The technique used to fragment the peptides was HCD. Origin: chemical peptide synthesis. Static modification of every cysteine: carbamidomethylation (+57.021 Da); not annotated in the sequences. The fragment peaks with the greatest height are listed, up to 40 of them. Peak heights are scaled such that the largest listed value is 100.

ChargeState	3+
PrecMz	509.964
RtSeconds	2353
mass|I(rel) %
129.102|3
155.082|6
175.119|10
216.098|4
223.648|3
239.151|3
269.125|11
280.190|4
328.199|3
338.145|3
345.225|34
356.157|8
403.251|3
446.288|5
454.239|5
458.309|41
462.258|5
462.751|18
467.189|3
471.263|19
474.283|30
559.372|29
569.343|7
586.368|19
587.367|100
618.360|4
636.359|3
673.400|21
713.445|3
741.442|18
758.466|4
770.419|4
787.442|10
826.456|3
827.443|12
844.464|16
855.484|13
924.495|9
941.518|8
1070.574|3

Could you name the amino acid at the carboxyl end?
That is arginine (R).

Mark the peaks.
y1 +R = 175.119, y3 +GL = 345.225, y4 +L = 458.309, y5 +Q = 586.368, y6 +S = 673.400, y7 +N = 787.442, y8 +G = 844.464, y9 +P = 941.518, y9++ = 471.263, b4 = 474.283, b5 +L = 587.367, b7 +PG = 741.442, b8 +N = 855.484, b10 +SQ = 1070.574, y3-NH3 = 328.199, y5-NH3 = 569.343, y7-NH3 = 770.419, y8-H2O = 826.456, y8-NH3 = 827.443, y9-H2O++ = 462.258, b2-NH3 = 239.151, a4 = 446.288, a5 = 559.372, a7 = 713.445, int PG = 155.082, int SQ = 216.098, int PGN = 269.125, int PGNS = 356.157

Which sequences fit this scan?
  VRFALPGNSQLGLR | 0.99

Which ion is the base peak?
It is b5 at m/z 587.367: the first 5 residues (VRFAL), charge 1+.

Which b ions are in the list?
b4, b5, b7, b8 and b10.